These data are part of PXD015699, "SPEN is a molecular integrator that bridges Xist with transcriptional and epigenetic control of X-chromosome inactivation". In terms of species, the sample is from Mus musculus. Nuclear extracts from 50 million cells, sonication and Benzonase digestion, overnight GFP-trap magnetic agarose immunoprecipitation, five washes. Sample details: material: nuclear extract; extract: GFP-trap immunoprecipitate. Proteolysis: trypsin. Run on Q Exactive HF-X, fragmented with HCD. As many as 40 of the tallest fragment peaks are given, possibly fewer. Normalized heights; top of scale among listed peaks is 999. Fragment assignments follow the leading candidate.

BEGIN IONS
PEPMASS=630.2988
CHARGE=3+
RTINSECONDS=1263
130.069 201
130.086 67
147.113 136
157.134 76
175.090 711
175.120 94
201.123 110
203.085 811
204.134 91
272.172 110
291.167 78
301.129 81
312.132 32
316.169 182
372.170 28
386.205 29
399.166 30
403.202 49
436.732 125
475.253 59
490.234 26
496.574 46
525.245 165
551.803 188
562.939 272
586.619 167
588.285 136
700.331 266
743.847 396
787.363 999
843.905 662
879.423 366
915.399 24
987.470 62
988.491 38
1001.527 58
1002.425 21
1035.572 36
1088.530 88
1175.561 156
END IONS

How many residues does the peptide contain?
Its length is 19 residues.

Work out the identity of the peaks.
y16^2+ = 787.363, b2 = 203.085, a2 = 175.090, y17^2+ = 843.905, y15^2+ = 743.847, y18^2+ = 879.423, y17^3+ = 562.939, y14^2+ = 700.331, b3 = 316.169, y18^3+ = 586.619, y16^3+ = 525.245, y12 = 1175.561, y12^2+ = 588.285, y1 = 147.113, y9^2+ = 436.732, int LS = 201.123, y2 = 204.134, y11 = 1088.530, y3 = 291.167, y1-NH3 = 130.086, y5 = 475.253, b4 = 403.202, int SSH = 312.132, b5 = 490.234

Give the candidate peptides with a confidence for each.
MALSSSHSSEGRSPPSSGK
How sure: 0.99